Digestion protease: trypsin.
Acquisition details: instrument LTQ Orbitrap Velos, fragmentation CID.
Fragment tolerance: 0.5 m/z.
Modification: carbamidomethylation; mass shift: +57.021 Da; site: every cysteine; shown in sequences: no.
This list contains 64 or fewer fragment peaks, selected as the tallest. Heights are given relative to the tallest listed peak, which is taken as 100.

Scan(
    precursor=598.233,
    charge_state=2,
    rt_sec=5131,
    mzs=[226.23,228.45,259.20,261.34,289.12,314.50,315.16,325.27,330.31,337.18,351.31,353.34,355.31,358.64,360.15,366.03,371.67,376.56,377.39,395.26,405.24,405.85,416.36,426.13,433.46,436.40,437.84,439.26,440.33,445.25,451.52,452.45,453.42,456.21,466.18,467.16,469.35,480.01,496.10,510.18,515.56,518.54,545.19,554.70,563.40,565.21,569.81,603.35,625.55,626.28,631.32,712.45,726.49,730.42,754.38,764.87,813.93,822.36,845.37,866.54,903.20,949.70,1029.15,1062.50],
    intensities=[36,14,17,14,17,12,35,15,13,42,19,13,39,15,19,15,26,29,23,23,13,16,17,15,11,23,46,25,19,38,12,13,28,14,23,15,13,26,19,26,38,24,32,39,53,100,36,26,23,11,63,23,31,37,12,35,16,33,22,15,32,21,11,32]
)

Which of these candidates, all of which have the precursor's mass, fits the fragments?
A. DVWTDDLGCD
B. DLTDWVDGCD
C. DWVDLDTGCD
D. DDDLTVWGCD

B (DLTDWVDGCD). Matched b and y ions by option: 3 for A, 10 for B, 4 for C and 3 for D.

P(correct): 0.99
Fragment matches: 466.18 = y4 | 565.21 = y5 +V | 330.31 = b3 +DLT | 445.25 = b4 +D | 631.32 = b5 +W | 730.42 = b6 +V | 845.37 = b7 +D | 1062.50 = b9 +GC | 712.45 = b6-H2O | 603.35 = a5